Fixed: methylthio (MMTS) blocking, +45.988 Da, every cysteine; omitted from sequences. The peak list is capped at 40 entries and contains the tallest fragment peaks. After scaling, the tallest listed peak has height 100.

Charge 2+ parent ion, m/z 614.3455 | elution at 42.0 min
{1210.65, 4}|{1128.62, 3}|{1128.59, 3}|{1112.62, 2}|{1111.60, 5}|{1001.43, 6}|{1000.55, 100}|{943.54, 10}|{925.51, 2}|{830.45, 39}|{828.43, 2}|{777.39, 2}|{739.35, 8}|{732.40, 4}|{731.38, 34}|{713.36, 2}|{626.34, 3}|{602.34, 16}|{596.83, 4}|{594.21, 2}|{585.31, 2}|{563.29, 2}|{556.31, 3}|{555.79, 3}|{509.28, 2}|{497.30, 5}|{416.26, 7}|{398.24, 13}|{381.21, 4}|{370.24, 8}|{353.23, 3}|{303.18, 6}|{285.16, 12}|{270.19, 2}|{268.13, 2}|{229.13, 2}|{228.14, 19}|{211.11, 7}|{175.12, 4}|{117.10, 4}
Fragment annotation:
175.12  y1
211.11  b2-NH3
228.14  b2
268.13  b3-NH3
285.16  b3
303.18  y2
370.24  a4
381.21  b4-NH3
398.24  b4
416.26  y3
497.30  b5
555.79  y9-H2O 2+
556.31  y9-NH3 2+
585.31  y4-NH3
602.34  y4
626.34  b6
713.36  y5-H2O
731.38  y5
830.45  y6
925.51  b8
943.54  y7
1000.55  y8
1111.60  y9-NH3
1128.62  y9
Sequence: VQGLVEWIQR (0.99)
Molecular formula: C56H90N16O15 | Mass error: -0.6 ppm | Matched intensity: 86% | Protein's organism: Trypanosoma brucei | Order taken from the database: none

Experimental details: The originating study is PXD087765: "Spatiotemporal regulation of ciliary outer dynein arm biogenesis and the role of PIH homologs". Species: Trypanosoma brucei. The study examines how PIH proteins, acting as cytoplasmic assembly factors, contribute to outer dynein arm assembly in Trypanosoma brucei. Proximity labelling (BioID) of four PIH proteins was performed, and cytosolic outer dynein arm complexes were pulled down via YFP-tagged intermediate chain IC1 from wild-type and PIH1D1 RNAi-depleted cells (72 h induction) to identify interactors. The peptides come from proteins digested with trypsin. Acquired on TripleTOF 5600.